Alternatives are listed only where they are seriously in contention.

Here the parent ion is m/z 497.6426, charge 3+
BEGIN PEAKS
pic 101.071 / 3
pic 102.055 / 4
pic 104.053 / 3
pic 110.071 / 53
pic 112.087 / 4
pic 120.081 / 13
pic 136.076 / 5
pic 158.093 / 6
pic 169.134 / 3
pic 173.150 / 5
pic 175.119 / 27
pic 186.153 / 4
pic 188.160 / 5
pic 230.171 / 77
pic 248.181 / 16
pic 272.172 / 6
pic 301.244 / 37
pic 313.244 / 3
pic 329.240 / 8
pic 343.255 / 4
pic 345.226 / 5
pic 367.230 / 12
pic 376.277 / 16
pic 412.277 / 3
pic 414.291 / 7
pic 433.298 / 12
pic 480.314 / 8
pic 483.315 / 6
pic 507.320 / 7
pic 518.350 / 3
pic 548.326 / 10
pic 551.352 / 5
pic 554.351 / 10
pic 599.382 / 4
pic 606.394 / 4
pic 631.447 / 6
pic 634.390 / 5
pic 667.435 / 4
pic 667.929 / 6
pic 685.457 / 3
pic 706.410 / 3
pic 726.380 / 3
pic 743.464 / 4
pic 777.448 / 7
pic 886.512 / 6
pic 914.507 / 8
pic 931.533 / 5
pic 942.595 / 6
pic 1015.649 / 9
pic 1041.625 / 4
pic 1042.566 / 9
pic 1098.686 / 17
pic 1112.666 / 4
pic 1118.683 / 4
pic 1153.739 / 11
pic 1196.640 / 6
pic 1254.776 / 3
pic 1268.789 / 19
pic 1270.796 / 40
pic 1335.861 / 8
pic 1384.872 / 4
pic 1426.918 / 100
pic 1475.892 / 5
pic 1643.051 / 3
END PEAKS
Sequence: (+229.16)-VM(+15.99)AAIEK(+229.16)VR
Confidence in the match: 90%
PTMs: a TMT 6/10/11-plex tag on the N-terminus, oxidation on M2 and a TMT 6/10/11-plex tag on K7; Elemental formula: C60[13C]8H121N15[15N]2O17S; Calculated monoisotopic mass: 1489.9056 Da; Mass error: +0.2 ppm; Precursor neutral mass: 1489.906 Da
Explained peaks:
BEGIN PEAKS
pic 101.071 / 3 "n/a"
pic 102.055 / 4 "Imm-E"
pic 104.053 / 3 "Imm-M"
pic 110.071 / 53 "n/a"
pic 112.087 / 4 "Imm-R-NH3"
pic 120.081 / 13 "n/a"
pic 136.076 / 5 "n/a"
pic 158.093 / 6 "y1-NH3"
pic 169.134 / 3 "n/a"
pic 173.150 / 5 "n/a"
pic 175.119 / 27 "y1"
pic 186.153 / 4 "n/a"
pic 188.160 / 5 "n/a"
pic 230.171 / 77 "whole tag"
pic 248.181 / 16 "n/a"
pic 272.172 / 6 "n/a"
pic 301.244 / 37 "a1"
pic 313.244 / 3 "n/a"
pic 329.240 / 8 "b1"
pic 343.255 / 4 "n/a"
pic 345.226 / 5 "n/a"
pic 367.230 / 12 "n/a"
pic 376.277 / 16 "n/a"
pic 412.277 / 3 "b2-CH4SO"
pic 414.291 / 7 "n/a"
pic 433.298 / 12 "n/a"
pic 480.314 / 8 "n/a"
pic 483.315 / 6 "b3-CH4SO"
pic 507.320 / 7 "n/a"
pic 518.350 / 3 "n/a"
pic 548.326 / 10 "n/a"
pic 551.352 / 5 "n/a"
pic 554.351 / 10 "b4-CH4SO"
pic 599.382 / 4 "n/a"
pic 606.394 / 4 "n/a"
pic 631.447 / 6 "y3"
pic 634.390 / 5 "n/a"
pic 667.435 / 4 "b5-CH4SO"
pic 667.929 / 6 "n/a"
pic 685.457 / 3 "n/a"
pic 706.410 / 3 "n/a"
pic 726.380 / 3 "n/a"
pic 743.464 / 4 "y4-NH3"
pic 777.448 / 7 "n/a"
pic 886.512 / 6 "n/a"
pic 914.507 / 8 "n/a"
pic 931.533 / 5 "n/a"
pic 942.595 / 6 "n/a"
pic 1015.649 / 9 "y7"
pic 1041.625 / 4 "n/a"
pic 1042.566 / 9 "n/a"
pic 1098.686 / 17 "y8-CH4SO"
pic 1112.666 / 4 "n/a"
pic 1118.683 / 4 "n/a"
pic 1153.739 / 11 "b7-CH4SO"
pic 1196.640 / 6 "n/a"
pic 1254.776 / 3 "n/a"
pic 1268.789 / 19 "n/a"
pic 1270.796 / 40 "n/a"
pic 1335.861 / 8 "n/a"
pic 1384.872 / 4 "n/a"
pic 1426.918 / 100 "n/a"
pic 1475.892 / 5 "n/a"
pic 1643.051 / 3 "n/a"
END PEAKS

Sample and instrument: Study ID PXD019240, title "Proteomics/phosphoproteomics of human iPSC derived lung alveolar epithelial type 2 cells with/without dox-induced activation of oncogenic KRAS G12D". Taxonomy: Homo sapiens. Conditions of this sample: strain: iPSC line with NKX2-1 GFP and SFTPC tdTomato reporters; material: iPSC-derived alveolar epithelial type 2 cells; genotype: doxycycline-inducible KRAS G12D in AAVS1; extract: whole proteome; tmt mix: doxycycline vs vehicle. The sample was digested using trypsin. Instrument = Q Exactive HF-X. Note that fragments of known charge are reported as if singly charged.